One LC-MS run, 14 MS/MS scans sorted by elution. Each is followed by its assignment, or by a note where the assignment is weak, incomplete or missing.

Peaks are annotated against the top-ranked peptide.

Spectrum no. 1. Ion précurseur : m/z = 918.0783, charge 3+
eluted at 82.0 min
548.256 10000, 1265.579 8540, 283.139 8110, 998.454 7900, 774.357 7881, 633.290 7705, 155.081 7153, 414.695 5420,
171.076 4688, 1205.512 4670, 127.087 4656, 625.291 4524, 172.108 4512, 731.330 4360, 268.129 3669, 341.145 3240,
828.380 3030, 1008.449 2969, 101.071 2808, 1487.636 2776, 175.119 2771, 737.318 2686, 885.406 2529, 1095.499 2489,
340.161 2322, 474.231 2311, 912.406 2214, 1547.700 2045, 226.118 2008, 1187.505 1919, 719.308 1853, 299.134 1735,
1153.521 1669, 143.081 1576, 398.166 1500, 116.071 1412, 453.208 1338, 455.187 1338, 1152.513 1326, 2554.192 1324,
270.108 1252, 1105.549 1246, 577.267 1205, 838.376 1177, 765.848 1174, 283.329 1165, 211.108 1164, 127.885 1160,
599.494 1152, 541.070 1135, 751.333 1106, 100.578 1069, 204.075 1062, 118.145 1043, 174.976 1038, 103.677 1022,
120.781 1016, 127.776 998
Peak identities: 175.119: y1, 474.231: y4, 731.330: y7, 828.380: y8, 414.695: y8^2, 885.406: y9, 998.454: y10, 1095.499: y11, 548.256: y11^2, 1152.513: y12, 1265.579: y13, 633.290: y13^2, 1547.700: y16, 774.357: y16^2, 838.376: y18^2, 1008.449: y22^2, 155.081: b2, 283.139: b3, 340.161: b4, 737.318: b8, 1205.512: b14, 1487.636: b17, 765.848: y16-NH3^2, 719.308: b8-H2O, 1187.505: b14-H2O, 127.087: a2, 912.406: parent-NH3^3, 143.081: int(P(ox)G-CO), 171.076: int(P(ox)G), 211.108: int(PP(ox)), 226.118: int(PQ), 268.129: int(P(ox)GP), 270.108: int(GPD), 299.134: int(GQP(ox)), 341.145: int(PGAD), 398.166: int(QGPD), 453.208: int(PGQP(ox)G), 101.071: Imm-Q, 1153.521: y12 isotope
Likeliest peptide: GPQGPDGQPGADGAPGQP(ox)GPP(ox)GPP(ox)GSP(ox)GER (0.75)

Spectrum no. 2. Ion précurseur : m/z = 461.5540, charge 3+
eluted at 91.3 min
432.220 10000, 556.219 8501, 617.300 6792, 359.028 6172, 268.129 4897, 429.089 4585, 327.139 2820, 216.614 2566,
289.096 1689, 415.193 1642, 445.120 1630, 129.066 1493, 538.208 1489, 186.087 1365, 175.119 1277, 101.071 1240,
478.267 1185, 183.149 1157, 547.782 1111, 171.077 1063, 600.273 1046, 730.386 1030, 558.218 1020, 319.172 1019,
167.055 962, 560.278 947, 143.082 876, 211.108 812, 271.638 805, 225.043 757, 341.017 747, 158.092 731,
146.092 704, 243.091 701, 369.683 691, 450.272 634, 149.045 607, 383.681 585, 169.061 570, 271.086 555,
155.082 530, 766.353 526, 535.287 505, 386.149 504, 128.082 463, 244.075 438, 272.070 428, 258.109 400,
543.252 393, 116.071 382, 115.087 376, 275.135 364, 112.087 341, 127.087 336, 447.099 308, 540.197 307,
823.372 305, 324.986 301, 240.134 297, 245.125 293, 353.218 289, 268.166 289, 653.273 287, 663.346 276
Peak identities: 175.119: y1, 319.172: y3, 432.220: y4, 216.614: y4^2, 560.278: y5, 617.300: y6, 730.386: y7, 547.782: y11^2, 289.096: b2, 386.149: b3, 556.219: b5, 653.273: b6, 766.353: b7, 823.372: b8, 158.092: y1-NH3, 245.125: y2-NH3, 415.193: y4-NH3, 543.252: y5-NH3, 271.638: y5-H2O^2, 600.273: y6-NH3, 271.086: b2-H2O, 272.070: b2-NH3, 538.208: b5-H2O, 101.071: a1, 127.087: int(GP-CO), 143.082: int(P(ox)G-CO), 155.082: int(GP), 171.077: int(P(ox)G), 186.087: int(GQ), 211.108: int(PP(ox)), 258.109: int(P(ox)GS), 268.129: int(PP(ox)G), 268.166: int(GPI), 478.267: int(PP(ox)GPI), 535.287: int(PP(ox)GPIG), 112.087: Imm-R-NH3
Likeliest peptide: QC(cam)PP(ox)GPIGQP(ox)GSR (0.70)

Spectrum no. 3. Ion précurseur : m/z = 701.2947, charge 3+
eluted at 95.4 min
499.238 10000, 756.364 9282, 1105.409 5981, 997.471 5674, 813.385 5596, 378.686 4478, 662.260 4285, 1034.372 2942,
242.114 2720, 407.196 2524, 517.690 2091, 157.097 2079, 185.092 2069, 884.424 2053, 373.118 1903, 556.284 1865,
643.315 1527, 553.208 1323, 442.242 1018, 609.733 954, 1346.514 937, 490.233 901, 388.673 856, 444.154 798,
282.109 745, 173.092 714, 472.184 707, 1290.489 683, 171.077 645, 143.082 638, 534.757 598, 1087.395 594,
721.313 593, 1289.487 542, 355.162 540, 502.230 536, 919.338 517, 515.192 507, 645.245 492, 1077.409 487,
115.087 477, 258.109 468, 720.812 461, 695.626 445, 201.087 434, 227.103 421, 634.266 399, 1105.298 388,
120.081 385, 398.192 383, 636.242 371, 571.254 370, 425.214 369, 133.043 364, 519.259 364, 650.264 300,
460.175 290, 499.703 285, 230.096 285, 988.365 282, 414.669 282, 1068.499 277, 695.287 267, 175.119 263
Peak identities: 175.119: y1, 442.242: y4, 556.284: y6, 643.315: y7, 756.364: y8, 378.686: y8^2, 813.385: y9, 407.196: y9^2, 884.424: y10, 997.471: y11, 499.238: y11^2, 1068.499: y12, 534.757: y12^2, 720.812: y15^2, 502.230: b4, 662.260: b5, 919.338: b7, 1034.372: b8, 1105.409: b9, 1289.487: b11, 1346.514: b12, 425.214: y4-NH3, 398.192: y9-H2O^2, 490.233: y11-H2O^2, 1087.395: b9-H2O, 634.266: a5, 1077.409: a9, 695.287: parent-H2O^3, 695.626: parent-NH3^3, 143.082: int(GP(ox)-CO), 157.097: int(AP(ox)-CO), 171.077: int(GP(ox)), 173.092: int(P(ox)S-CO), 185.092: int(AP(ox)), 201.087: int(P(ox)S), 227.103: int(PE), 242.114: int(P(ox)AG), 258.109: int(EQ), 355.162: int(PEQ), 373.118: int(PC(cam)D), 444.154: int(PC(cam)DA), 515.192: int(PEQC(cam)), 120.081: Imm-F, 133.043: Imm-C(cam), 721.313: y15^2 isotope, 1290.489: b11 isotope
Likeliest peptide: FPEQC(cam)PC(cam)DAP(ox)AGP(ox)SGGP(ox)GPR (0.65)

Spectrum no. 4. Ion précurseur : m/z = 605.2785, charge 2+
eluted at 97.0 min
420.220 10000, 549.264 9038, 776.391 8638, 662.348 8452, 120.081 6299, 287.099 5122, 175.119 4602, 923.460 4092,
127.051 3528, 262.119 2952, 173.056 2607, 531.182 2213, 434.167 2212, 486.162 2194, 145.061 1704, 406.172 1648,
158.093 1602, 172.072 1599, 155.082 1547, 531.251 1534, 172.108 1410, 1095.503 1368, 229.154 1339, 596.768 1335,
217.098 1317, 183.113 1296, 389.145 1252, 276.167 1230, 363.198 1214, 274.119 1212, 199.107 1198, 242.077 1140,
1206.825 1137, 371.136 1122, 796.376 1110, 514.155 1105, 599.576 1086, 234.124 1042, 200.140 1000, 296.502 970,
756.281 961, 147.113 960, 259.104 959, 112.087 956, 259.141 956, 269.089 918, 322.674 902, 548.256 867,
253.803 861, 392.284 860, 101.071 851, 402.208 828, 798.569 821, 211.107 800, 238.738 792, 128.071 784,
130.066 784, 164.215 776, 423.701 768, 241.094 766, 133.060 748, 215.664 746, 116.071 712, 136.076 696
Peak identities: 175.119: y1, 276.167: y2, 363.198: y3, 420.220: y4, 549.264: y5, 662.348: y6, 776.391: y7, 923.460: y8, 1095.503: y10, 548.256: y10^2, 172.072: b2, 287.099: b3, 434.167: b4, 158.093: y1-NH3, 259.141: y2-NH3, 402.208: y4-H2O, 531.251: y5-H2O, 322.674: y6-H2O^2, 269.089: b3-H2O, 531.182: b5-NH3, 259.104: a3, 406.172: a4, 596.768: parent-NH3^2, 127.051: int(GS-H2O), 145.061: int(GS), 173.056: int(GN(deam)), 234.124: int(FN-CO), 262.119: int(FN), 112.087: Imm-R-NH3, 120.081: Imm-F
Likeliest peptide: NGN(deam)FNLEGSTR (0.50) / N(deam)GNFNLEGSTR (0.50)
Localization is not certain.

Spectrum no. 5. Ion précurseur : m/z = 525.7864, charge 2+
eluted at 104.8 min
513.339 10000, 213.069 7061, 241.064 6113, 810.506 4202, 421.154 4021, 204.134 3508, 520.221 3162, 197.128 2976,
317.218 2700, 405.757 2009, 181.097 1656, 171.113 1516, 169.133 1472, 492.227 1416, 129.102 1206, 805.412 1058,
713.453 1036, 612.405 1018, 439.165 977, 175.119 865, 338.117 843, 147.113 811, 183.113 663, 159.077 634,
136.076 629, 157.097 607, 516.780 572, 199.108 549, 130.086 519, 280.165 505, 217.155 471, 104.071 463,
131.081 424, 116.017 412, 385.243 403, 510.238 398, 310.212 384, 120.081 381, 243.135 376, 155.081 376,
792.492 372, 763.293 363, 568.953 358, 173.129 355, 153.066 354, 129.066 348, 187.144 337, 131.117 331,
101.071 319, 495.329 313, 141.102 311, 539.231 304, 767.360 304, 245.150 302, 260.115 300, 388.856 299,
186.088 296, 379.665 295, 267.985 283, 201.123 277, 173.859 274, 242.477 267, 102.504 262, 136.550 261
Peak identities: 147.113: y1, 204.134: y2, 317.218: y3, 513.339: y5, 612.405: y6, 713.453: y7, 810.506: y8, 405.757: y8^2, 241.064: b2, 338.117: b3, 439.165: b4, 129.102: y1-H2O, 130.086: y1-NH3, 792.492: y8-H2O, 421.154: b4-H2O, 520.221: b5-H2O, 116.017: a1, 213.069: a2, 516.780: parent-H2O^2, 169.133: int(VP-CO), 171.113: int(IG), 173.129: int(TV-CO), 181.097: int(PT-H2O), 183.113: int(TV-H2O), 197.128: int(VP), 199.108: int(PT), 201.123: int(TV), 310.212: int(PVI)
Likeliest peptide: C(pyrocam)PPTVPVIGK (0.75)

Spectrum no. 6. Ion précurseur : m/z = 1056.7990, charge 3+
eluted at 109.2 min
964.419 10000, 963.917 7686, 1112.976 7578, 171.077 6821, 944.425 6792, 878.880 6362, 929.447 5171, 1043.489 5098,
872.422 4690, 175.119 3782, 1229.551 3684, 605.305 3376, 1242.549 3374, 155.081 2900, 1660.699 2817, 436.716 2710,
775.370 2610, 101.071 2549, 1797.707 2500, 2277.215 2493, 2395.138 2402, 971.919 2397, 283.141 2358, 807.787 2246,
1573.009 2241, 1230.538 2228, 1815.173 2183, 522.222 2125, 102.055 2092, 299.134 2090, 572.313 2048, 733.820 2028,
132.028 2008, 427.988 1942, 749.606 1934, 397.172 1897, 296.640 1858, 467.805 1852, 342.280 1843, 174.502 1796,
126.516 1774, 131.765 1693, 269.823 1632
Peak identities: 175.119: y1, 605.305: y5, 775.370: y7, 872.422: y8, 436.716: y8^2, 929.447: y9, 1043.489: y10, 1229.551: y12, 878.880: y17^2, 963.917: y19^2, 1112.976: y22^2, 944.425: b9, 1242.549: b12, 155.081: int(GP), 171.077: int(P(ox)G), 283.141: int(GPQ), 299.134: int(P(ox)GQ), 101.071: Imm-Q, 102.055: Imm-E, 964.419: y19^2 isotope
Likeliest peptide: IC(cam)PSGPQGFP(ox)GQP(ox)GPPGEM(ox)GENGPP(ox)GPP(ox)GYR (0.25) / IC(cam)PSGPQGFP(ox)GQP(ox)GPP(ox)GEMGENGPP(ox)GP(ox)PGYR (0.10)
Localization is not certain.

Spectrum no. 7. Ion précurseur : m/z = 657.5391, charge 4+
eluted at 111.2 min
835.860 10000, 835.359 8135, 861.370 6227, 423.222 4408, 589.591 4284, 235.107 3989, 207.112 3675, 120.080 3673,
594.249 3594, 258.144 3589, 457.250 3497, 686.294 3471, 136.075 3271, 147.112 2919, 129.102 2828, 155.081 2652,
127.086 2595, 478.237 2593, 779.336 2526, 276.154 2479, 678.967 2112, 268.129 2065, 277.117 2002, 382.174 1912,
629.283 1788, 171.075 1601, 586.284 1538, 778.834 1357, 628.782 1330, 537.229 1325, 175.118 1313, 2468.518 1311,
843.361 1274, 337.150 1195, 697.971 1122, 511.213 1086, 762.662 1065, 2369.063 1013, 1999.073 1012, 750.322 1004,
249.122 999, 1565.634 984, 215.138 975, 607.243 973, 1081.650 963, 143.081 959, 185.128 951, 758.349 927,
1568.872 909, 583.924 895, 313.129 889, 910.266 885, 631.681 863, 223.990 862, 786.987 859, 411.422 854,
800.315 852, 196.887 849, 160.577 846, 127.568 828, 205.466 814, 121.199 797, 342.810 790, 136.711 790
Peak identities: 175.118: y1, 457.250: y4, 478.237: y9^2, 628.782: y12^2, 686.294: y13^2, 750.322: y14^2, 778.834: y15^2, 835.359: y16^2, 589.591: y17^3, 155.081: b2, 268.129: b3, 537.229: b6, 594.249: b7, 861.370: b10, 843.361: b10-H2O, 127.086: a2, 511.213: int(PP(ox)GQD), 629.283: y12^2 isotope, 779.336: y15^2 isotope, 835.860: y16^2 isotope
Likeliest peptide: GPP(ox)GPDGPP(ox)GPP(ox)GQDGEDGRP(ox)GDQGPR (0.35)

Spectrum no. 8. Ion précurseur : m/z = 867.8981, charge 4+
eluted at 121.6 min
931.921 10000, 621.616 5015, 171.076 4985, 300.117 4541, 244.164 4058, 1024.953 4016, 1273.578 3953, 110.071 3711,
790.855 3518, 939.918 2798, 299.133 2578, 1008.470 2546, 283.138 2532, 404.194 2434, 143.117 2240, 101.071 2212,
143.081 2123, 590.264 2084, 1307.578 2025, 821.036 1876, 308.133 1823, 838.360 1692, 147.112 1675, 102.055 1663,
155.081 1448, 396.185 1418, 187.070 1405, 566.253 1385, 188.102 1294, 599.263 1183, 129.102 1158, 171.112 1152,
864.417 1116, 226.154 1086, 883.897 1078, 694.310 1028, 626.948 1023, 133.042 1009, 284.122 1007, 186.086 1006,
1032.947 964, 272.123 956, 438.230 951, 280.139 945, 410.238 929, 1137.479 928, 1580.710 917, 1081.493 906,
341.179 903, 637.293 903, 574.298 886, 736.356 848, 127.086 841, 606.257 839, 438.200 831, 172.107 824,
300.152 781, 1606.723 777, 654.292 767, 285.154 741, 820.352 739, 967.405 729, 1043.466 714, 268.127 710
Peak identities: 147.112: y1, 244.164: y2, 404.194: y3, 574.298: y5, 1273.578: y12, 637.293: y12^2, 1580.710: y15, 790.855: y15^2, 931.921: y18^2, 621.616: y18^3, 1024.953: y20^2, 1081.493: y21^2, 821.036: y24^3, 1043.466: y31^3, 171.112: b2, 341.179: b4, 438.230: b5, 736.356: b8, 864.417: b9, 1008.470: b11, 1307.578: b14, 1606.723: b17, 129.102: y1-H2O, 226.154: y2-H2O, 143.117: a2, 410.238: a5, 127.086: int(GP-CO), 143.081: int(P(ox)G-CO), 155.081: int(GP), 171.076: int(P(ox)G), 186.086: int(GQ), 187.070: int(GE), 268.127: int(P(ox)GP), 283.138: int(PGQ), 284.122: int(GEP), 299.133: int(P(ox)GQ), 300.117: int(P(ox)GE), 300.152: int(GEI), 308.133: int(P(ox)GH), 396.185: int(PP(ox)GQ), 566.253: int(P(ox)GPP(ox)GQ), 590.264: int(PGQP(ox)GH), 599.263: int(P(ox)GEIGE), 606.257: int(P(ox)GHP(ox)GQ), 101.071: Imm-Q, 102.055: Imm-E, 110.071: Imm-H, 133.042: Imm-C(cam)
Likeliest peptide: GLP(ox)GPP(ox)GQQGSP(ox)GEIGEPGQP(ox)GHP(ox)GQSGEQGIC(cam)PK (0.35)

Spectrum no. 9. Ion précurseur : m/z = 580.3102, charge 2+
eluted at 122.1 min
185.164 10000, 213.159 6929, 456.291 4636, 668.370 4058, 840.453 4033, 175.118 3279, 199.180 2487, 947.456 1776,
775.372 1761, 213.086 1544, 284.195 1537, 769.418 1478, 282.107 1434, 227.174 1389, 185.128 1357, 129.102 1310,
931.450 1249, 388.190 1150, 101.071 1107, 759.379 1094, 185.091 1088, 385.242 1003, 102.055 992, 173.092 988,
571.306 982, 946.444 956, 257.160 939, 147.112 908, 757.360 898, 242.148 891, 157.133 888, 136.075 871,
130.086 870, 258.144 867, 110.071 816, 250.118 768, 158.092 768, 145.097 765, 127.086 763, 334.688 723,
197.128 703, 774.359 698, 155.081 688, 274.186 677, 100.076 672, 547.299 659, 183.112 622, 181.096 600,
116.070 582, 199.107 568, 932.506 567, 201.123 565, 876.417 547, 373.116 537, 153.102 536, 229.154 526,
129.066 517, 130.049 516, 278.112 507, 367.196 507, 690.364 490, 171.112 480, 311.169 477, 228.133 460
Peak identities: 175.118: y1, 274.186: y2, 547.299: y4, 775.372: y6, 388.190: y6^2, 876.417: y7, 947.456: y8, 213.159: b2, 284.195: b3, 385.242: b4, 158.092: y1-NH3, 257.160: y2-NH3, 757.360: y6-H2O, 185.164: a2, 571.306: parent-H2O^2
Likeliest peptide: VLATP(ox)DC(cam)IVR (0.75)

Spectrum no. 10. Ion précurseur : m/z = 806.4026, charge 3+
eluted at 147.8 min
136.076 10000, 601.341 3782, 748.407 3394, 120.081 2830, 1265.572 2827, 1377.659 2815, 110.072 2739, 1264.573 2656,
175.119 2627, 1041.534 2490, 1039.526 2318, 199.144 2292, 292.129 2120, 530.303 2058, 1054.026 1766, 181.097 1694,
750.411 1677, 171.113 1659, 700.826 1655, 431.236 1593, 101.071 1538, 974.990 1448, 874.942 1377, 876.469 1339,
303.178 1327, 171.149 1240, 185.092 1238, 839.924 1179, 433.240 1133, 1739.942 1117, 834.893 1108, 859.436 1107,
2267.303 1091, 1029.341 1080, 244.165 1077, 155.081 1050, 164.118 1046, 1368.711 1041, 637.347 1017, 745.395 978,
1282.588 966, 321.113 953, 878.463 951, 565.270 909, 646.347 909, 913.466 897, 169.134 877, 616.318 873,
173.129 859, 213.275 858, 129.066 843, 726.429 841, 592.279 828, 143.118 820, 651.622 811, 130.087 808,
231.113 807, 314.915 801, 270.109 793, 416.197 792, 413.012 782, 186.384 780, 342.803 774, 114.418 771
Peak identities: 175.119: y1, 303.178: y2, 431.236: y3, 530.303: y4, 601.341: y5, 748.407: y6, 876.469: y7, 1039.526: y8, 199.144: b2, 1264.573: b12, 1377.659: b13, 834.893: b15^2, 859.436: y7-NH3, 171.149: a2, 143.118: int(GI-CO), 171.113: int(GI), 292.129: int(YQ), 101.071: Imm-Q, 110.072: Imm-H, 120.081: Imm-F, 136.076: Imm-Y, 1265.572: b12 isotope
Likeliest peptide: VVVNDHLADEDGIYQFAVQQR with an M+1 precursor (0.99)

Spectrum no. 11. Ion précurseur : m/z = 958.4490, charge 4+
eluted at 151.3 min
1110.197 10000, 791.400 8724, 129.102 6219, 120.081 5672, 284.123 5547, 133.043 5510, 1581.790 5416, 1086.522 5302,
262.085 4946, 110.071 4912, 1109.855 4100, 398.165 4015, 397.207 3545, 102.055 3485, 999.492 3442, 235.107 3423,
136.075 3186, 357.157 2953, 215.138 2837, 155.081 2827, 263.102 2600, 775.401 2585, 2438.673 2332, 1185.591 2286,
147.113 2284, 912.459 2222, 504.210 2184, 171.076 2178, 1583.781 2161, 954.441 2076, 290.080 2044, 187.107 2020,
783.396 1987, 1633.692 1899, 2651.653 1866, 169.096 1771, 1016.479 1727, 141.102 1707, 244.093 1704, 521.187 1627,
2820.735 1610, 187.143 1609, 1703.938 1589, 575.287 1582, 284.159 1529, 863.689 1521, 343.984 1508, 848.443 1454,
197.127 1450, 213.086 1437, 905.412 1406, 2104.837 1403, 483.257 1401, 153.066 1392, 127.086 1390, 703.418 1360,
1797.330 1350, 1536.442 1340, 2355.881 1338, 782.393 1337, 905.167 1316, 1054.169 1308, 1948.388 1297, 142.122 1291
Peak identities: 575.287: y5, 775.401: y7, 912.459: y8, 999.492: y9, 1086.522: y10, 1185.591: y11, 1581.790: y15, 791.400: y15^2, 1109.855: y31^3, 215.138: b2, 504.210: b4, 782.393: y15-H2O^2, 197.127: b2-H2O, 357.157: b3-H2O, 187.143: a2, 284.123: int(PGE), 397.207: int(IPGE), 398.165: int(PAND), 102.055: Imm-E, 110.071: Imm-H, 133.043: Imm-C(cam), 136.075: Imm-Y, 1110.197: y31^3 isotope
Likeliest peptide: LTC(cam)EPANDIDKIN(deam)GNDYSDIPGELVSSHTVTQGNR (0.60) / LTC(cam)EPANDIDKINGN(deam)DYSDIPGELVSSHTVTQGNR (0.15) / LTC(cam)EPAN(deam)DIDKINGNDYSDIPGELVSSHTVTQGNR (0.15)

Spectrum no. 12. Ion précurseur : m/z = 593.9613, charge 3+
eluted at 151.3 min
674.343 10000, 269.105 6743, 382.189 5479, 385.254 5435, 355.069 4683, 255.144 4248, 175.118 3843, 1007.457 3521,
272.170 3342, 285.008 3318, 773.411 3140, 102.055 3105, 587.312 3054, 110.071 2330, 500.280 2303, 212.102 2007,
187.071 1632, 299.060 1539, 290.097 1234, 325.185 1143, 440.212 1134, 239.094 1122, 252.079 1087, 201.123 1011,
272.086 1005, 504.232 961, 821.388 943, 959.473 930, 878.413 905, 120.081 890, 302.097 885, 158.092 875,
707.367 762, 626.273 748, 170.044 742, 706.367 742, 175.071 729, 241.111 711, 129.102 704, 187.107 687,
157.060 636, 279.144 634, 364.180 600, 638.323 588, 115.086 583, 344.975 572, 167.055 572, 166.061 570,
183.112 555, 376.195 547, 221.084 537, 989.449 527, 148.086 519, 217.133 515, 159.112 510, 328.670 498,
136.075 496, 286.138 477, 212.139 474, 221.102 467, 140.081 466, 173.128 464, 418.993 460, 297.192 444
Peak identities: 175.118: y1, 272.170: y2, 385.254: y3, 500.280: y4, 587.312: y5, 674.343: y6, 773.411: y7, 959.473: y9, 269.105: b2, 382.189: b3, 706.367: b6, 821.388: b7, 878.413: b8, 1007.457: b9, 504.232: b9^2, 158.092: y1-NH3, 255.144: y2-NH3, 328.670: y6-H2O^2, 364.180: b3-H2O, 989.449: b9-H2O, 241.111: a2, 157.060: int(SS-H2O), 159.112: int(VS-CO), 175.071: int(SS), 187.071: int(GE), 187.107: int(VS), 212.102: int(PN), 272.086: int(SSD-H2O), 286.138: int(LN(deam)G), 290.097: int(SSD), 302.097: int(N(deam)GE), 325.185: int(LPN), 440.212: int(PNLN(deam)), 626.273: int(PNLN(deam)GE), 102.055: Imm-E, 110.071: Imm-H
Likeliest peptide: MHLPNLN(deam)GEVSSDLPR (0.98)

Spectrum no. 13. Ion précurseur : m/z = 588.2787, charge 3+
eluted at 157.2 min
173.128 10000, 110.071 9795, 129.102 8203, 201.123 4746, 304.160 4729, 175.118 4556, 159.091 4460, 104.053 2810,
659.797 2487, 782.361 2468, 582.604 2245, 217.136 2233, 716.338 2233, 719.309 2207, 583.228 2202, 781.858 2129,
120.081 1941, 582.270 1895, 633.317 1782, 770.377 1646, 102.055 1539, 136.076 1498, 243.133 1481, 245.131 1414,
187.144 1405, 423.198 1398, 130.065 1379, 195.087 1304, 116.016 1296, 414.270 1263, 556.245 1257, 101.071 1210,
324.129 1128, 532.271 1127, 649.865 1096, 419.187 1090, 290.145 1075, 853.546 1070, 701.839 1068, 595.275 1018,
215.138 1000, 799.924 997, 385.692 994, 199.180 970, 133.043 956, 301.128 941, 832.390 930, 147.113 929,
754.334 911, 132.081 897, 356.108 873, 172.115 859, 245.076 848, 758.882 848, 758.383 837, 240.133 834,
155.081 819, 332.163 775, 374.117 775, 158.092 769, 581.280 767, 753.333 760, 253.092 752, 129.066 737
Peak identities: 175.118: y1, 290.145: y2, 419.187: y3, 532.271: y4, 633.317: y5, 770.377: y6, 385.692: y6^2, 753.333: y12^2, 158.092: y1-NH3, 240.133: b2-NH3, 120.081: b2-H2O^2, 556.245: b9-H2O^2, 582.270: parent-NH3^3, 101.071: Imm-Q, 102.055: Imm-E, 110.071: Imm-H, 159.091: Imm-W, 582.604: parent-NH3^3 isotope
Likeliest peptide: KQTEDGFWHTIEDR with an M+1 precursor (0.99)

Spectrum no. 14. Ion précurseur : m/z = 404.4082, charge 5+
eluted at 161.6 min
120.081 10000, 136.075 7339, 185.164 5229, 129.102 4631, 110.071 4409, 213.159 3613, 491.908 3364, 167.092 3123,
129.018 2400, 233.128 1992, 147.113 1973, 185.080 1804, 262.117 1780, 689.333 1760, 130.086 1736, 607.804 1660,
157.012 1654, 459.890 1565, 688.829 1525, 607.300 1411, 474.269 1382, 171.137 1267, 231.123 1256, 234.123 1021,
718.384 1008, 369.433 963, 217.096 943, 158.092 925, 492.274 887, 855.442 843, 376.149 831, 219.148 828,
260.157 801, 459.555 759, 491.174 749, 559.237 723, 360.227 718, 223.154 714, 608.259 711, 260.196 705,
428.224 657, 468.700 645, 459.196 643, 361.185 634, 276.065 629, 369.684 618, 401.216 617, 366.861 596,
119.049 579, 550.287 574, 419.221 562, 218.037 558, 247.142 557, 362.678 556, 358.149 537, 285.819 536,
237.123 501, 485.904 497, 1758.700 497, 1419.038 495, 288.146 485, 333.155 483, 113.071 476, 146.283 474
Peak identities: 147.113: y1, 260.196: y2, 718.384: y5, 855.442: y6, 428.224: y6^2, 285.819: y6^3, 492.274: y7^2, 366.861: y8^3, 607.300: y9^2, 688.829: y10^2, 459.555: y10^3, 491.908: y11^3, 213.159: b2, 360.227: b3, 474.269: b4, 129.102: y1-H2O, 130.086: y1-NH3, 419.221: y6-H2O^2, 185.164: a2, 219.148: int(VF-CO), 234.123: int(FN-CO), 247.142: int(VF), 262.117: int(FN), 333.155: int(FNA), 358.149: int(YH(cam)), 361.185: int(VFN), 376.149: int(PYD), 459.196: int(TYH(cam)), 491.174: int(PYDD), 110.071: Imm-H, 120.081: Imm-F, 136.075: Imm-Y, 607.804: y9^2 isotope, 689.333: y10^2 isotope
Likeliest peptide: IVFNAPYDDKHTYH(cam)IK (0.70)

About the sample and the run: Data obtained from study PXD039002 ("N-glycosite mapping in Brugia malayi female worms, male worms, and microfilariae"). The sample originates from Brugia malayi. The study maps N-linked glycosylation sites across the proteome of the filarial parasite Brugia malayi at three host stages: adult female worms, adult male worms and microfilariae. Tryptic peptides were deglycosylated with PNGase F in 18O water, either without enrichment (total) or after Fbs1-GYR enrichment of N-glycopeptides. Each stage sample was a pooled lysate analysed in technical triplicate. Recorded for this sample: material: whole worms; time: adult male; treatment: PNGase F deglycosylation in 18O water; extract: total tryptic peptides (no enrichment). The digest was prepared with trypsin. Spectra were acquired on Q Exactive.